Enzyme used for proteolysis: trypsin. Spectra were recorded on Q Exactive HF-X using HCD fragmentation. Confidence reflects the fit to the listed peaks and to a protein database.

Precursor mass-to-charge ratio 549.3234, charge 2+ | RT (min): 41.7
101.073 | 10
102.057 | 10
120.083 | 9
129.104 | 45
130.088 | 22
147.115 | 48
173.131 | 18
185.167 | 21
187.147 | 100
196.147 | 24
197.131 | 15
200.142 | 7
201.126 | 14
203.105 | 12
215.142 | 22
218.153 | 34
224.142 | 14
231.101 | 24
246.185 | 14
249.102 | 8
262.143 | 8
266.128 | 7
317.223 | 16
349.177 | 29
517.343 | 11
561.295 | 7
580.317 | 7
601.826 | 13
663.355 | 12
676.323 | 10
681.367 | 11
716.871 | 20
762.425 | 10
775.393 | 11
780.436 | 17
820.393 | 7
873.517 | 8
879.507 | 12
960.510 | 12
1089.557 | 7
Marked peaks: 147.115 y1 +K, 218.153 y2 +A, 317.223 y3 +V, 517.343 y5 +TV, 873.517 y8 +ENL, 129.104 y1-18, 130.088 y1-17, 200.142 y2-18, 201.126 y2-17, 197.131 a2, 101.073 Q immonium, 102.057 E immonium
Sequence: (-17.03)-QLENLTVVAK
Reliability: confident
Elemental formula: C49H84N12O16
Calculated mass: 1096.6128 Da
Neutral mass: 1096.632 Da
Probably mixed in: TLTELEGKVDADEVK [z=3] - 215.142 b2, 246.185 y2, 561.295 y5, 676.323 y6, 775.393 y7, 960.510 y9, 1089.557 y10